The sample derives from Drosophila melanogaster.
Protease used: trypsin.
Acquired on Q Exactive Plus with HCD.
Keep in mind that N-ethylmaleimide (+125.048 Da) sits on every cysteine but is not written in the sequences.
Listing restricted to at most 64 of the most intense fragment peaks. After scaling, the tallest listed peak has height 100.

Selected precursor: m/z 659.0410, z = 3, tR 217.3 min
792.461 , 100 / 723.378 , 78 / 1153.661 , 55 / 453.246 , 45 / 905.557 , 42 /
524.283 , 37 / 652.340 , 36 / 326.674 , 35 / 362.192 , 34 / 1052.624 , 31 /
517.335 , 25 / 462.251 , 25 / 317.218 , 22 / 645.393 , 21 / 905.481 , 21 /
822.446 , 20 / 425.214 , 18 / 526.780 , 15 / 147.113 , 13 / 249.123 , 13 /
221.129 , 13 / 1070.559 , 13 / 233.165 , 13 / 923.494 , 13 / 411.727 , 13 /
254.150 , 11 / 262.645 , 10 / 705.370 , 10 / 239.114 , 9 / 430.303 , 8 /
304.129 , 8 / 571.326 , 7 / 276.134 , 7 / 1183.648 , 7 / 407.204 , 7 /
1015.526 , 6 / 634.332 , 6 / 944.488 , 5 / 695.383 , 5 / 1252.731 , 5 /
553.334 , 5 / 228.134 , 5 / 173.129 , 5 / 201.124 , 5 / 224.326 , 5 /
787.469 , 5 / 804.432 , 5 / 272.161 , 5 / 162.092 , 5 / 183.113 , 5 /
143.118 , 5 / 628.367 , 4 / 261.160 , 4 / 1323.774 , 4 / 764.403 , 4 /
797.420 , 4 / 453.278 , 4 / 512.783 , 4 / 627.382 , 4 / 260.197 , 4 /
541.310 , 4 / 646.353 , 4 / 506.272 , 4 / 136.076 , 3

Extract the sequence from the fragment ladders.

With a charge of 3+, the precursor at m/z 659.0410 amounts to 1974.101 Da as a neutral molecule.

Here is the y series, read from the C-terminus and starting from water plus a proton (19.018):
y1 147.113: +128.095 = K
y2 260.197: +113.084 = L/I
y3 317.218: +57.021 = G
y4 430.303: +113.085 = L/I
y5 517.335: +87.032 = S
y6 645.393: +128.058 = Q
y7 792.461: +147.068 = F
y? 1153.661: +361.200 = a stretch of undetermined residues
y? 1252.731: +99.070 = V
y? 1323.774: +71.043 = A
The gap from the last y ion to the whole peptide (MH+) is 651.33, which corresponds to a stretch of undetermined residues

b ladder, read from the N-terminal end, beginning with a proton (1.007):
b2 239.114: +238.107 = maybe H + T; order not shown
b4 425.214: +186.100 = maybe S + V; order not shown
b5 524.283: +99.069 = V
b6 652.340: +128.057 = Q
b7 723.378: +71.038 = A
b8 822.446: +99.068 = V
b9 923.494: +101.048 = T
b10 1070.559: +147.065 = F
b11 1183.648: +113.089 = L/I

Together the steps give (238.107 Da)(186.100 Da)VQAVTFLFQSLGLK, with each open stretch written as its mass. L = Leu or Ile.

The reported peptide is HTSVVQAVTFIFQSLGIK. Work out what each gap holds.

The gap of 238.107 is HT, calculated 238.107.
The gap of 186.100 is SV, calculated 186.100.
The whole peptide comes to 1974.094 Da, against 1974.101 measured.

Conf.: 0.99
Fragment annotation:
- y1, 147.11
- y2, 260.20
- y3, 317.22
- y4, 430.30
- y5, 517.34
- y6, 645.39
- y7, 792.46
- y8++, 453.28
- y10, 1153.66
- y11, 1252.73
- y12, 1323.77
- b2, 239.11
- b4, 425.21
- b5, 524.28
- b5++, 262.65
- b6, 652.34
- b6++, 326.67
- b7, 723.38
- b7++, 362.19
- b8, 822.45
- b8++, 411.73
- b9, 923.49
- b9++, 462.25
- b10, 1070.56
- b11, 1183.65
- y6-H2O, 627.38
- y6-NH3, 628.37
- b4-H2O, 407.20
- b5-H2O, 506.27
- b6-H2O, 634.33
- b7-H2O, 705.37
- b8-H2O, 804.43
- b9-H2O, 905.48
- b9-H2O++, 453.25
- b10-H2O++, 526.78
- b14-H2O++, 764.40
- a7, 695.38
- VT-CO internal, 173.13
- VT-H2O internal, 183.11
- VT internal, 201.12
- TF-CO internal, 221.13
- VQ internal, 228.13
- FI-CO internal, 233.17
- TF internal, 249.12
- AVT-H2O internal, 254.15
- FI internal, 261.16
- AVT internal, 272.16
- FQ internal, 276.13